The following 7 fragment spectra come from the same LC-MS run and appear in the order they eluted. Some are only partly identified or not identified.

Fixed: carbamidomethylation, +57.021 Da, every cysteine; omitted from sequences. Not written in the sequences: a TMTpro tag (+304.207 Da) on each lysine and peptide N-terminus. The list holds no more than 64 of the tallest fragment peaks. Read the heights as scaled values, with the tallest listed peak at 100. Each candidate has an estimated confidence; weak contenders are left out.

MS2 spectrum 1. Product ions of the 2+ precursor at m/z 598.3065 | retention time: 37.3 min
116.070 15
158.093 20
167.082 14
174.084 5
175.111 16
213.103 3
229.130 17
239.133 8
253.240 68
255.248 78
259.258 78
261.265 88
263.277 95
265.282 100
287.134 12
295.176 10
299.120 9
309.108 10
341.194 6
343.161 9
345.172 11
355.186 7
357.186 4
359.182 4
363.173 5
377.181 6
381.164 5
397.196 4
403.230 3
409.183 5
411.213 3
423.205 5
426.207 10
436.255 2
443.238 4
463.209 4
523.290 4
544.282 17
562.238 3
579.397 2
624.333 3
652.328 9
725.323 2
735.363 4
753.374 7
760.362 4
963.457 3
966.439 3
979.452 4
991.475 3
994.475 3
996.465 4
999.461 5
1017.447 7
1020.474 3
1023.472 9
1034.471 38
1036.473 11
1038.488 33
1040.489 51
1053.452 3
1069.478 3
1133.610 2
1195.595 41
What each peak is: 443.238 [y4], 544.282 [y5], 760.362 [y7], 436.255 [b1], 523.290 [b2], 652.328 [b3], 753.374 [b4], 158.093 [y1-17], 426.207 [y4-17], 735.363 [b4-18], 624.333 [a3]
Leading candidate: MSETPNGR, probability 90%
Modifications: only the fixed ones
Matched intensity: 8%
Neutral mass: 1194.598 Da
Order taken from the database: P5-R8

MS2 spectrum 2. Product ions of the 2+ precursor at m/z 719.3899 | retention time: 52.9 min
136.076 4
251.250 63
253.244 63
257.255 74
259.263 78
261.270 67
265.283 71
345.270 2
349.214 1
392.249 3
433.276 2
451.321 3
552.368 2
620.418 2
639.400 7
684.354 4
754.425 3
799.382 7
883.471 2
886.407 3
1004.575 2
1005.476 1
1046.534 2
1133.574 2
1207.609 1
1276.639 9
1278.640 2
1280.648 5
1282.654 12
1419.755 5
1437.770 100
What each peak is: 451.321 [y1], 552.368 [y2], 639.400 [y3], 754.425 [y4], 883.471 [y5], 1046.534 [y6], 392.249 [b1], 684.354 [b3], 799.382 [b4], 886.407 [b5], 1437.770 [parent], 136.076 [imm Y]
Leading candidate: SYEDSTK, probability 90%
Modifications: only the fixed ones
Matched intensity: 23%
Neutral mass: 1436.765 Da
Order taken from the database: none

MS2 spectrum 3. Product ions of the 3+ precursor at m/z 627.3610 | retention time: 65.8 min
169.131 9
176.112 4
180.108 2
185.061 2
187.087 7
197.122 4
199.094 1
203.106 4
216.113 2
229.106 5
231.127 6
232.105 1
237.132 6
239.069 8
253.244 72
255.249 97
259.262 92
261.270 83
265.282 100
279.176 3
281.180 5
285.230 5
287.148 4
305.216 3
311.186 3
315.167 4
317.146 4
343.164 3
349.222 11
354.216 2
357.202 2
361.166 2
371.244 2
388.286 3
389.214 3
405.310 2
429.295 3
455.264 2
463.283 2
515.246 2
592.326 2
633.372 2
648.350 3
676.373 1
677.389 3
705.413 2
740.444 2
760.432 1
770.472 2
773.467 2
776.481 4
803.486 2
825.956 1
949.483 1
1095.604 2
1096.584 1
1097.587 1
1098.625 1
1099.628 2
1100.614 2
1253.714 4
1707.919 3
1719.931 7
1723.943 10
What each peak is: 371.244 [y3], 592.326 [b3], 705.413 [b4], 949.483 [b6], 354.216 [y3-17], 463.283 [a2], 305.216 [tag ion]
Leading candidate: GETLEDQKPVR, probability 90%
Modifications: only the fixed ones
Matched intensity: 2%
Organism: Cricetulus griseus
Neutral mass: 1879.061 Da
Order taken from the database: G1-T3, E5-D6, Q7-K8, P9-R11

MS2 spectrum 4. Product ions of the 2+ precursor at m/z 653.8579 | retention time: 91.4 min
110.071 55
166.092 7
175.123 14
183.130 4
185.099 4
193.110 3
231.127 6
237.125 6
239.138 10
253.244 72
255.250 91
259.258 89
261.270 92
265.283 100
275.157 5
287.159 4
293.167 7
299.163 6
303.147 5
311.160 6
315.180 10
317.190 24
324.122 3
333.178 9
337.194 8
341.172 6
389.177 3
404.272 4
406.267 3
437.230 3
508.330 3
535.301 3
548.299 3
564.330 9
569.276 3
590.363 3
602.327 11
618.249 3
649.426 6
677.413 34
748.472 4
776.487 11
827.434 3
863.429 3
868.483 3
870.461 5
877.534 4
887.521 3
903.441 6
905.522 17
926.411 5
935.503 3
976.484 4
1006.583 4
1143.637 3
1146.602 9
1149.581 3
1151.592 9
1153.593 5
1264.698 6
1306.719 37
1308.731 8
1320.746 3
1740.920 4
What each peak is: 602.327 [y5], 903.441 [y7], 590.363 [b2]
Leading candidate: VWDEANIR, probability 90%
Modifications: only the fixed ones
Matched intensity: 2%
Neutral mass: 1305.701 Da
Order taken from the database: E4-R8

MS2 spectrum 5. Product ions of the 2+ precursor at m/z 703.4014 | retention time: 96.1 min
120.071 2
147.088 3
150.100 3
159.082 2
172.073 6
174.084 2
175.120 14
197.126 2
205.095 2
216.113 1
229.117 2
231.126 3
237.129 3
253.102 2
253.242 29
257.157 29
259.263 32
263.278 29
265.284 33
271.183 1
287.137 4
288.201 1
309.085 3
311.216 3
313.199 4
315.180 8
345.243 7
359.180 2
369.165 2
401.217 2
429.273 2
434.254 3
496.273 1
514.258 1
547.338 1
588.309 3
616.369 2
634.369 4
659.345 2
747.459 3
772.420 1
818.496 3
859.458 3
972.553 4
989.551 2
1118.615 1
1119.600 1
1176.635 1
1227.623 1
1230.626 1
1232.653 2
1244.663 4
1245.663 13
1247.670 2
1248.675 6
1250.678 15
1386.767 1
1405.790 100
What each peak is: 175.120 [y1], 288.201 [y2], 588.309 [y5], 659.345 [y6], 772.420 [y7], 859.458 [y8], 972.553 [y9], 434.254 [b1], 547.338 [b2], 634.369 [b3], 747.459 [b4], 818.496 [b5], 989.551 [b7], 1118.615 [b8], 514.258 [y4-17], 616.369 [b3-18], 1405.790 [parent]
Leading candidate: ELSLAGNELR, probability 90%
Modifications: only the fixed ones
Matched intensity: 35%
Organism: Cricetulus griseus
Neutral mass: 1404.788 Da
Order taken from the database: G6-N7

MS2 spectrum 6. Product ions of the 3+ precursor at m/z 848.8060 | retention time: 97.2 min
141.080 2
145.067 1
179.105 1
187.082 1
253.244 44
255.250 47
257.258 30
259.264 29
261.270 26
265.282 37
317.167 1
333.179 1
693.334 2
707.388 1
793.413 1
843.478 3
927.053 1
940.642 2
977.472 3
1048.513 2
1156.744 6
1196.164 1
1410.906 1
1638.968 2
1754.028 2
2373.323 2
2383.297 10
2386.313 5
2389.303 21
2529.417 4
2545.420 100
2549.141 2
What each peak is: 1638.968 [y12]
Leading candidate: EAMAAGADIPKEPAQPLAR, probability 60% or GGLQAARGAHGRSWTHRPAPR picked at isotope +1, probability 5%
The evidence is split between these peptides.
Neutral mass: 2543.396 Da

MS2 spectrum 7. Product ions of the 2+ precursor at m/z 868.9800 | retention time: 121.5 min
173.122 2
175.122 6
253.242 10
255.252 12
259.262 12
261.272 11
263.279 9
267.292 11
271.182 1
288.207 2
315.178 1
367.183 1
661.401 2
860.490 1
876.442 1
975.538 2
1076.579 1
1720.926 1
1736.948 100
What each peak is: 175.122 [y1], 288.207 [y2], 876.442 [y7], 1076.579 [y9], 975.538 [b6], 271.182 [y2-17], 1736.948 [parent]
Leading candidate: QLDSLNPYVDIR, probability 90%
Modifications: only the fixed ones
Matched intensity: 61%
Organism: Cricetulus griseus
Neutral mass: 1735.945 Da
Order taken from the database: Q1-D3, S4-L5, P7-D10

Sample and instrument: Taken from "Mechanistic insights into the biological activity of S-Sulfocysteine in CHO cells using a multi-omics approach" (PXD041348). Species: Cricetulus griseus. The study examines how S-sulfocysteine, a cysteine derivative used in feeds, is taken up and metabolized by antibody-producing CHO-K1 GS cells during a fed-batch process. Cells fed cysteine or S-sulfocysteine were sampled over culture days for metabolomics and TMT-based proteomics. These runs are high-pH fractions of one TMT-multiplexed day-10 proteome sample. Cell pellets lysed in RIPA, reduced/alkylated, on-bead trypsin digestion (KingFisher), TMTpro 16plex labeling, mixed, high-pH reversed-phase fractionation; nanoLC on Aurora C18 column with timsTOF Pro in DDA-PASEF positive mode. Recorded for this sample: run type: fraction series; strain: CHO-K1 GS; material: cells; extract: tryptic peptides, high pH reversed-phase fraction; fraction: fraction 2. Proteolysis was carried out with trypsin. For these measurements the instrument was timsTOF Pro.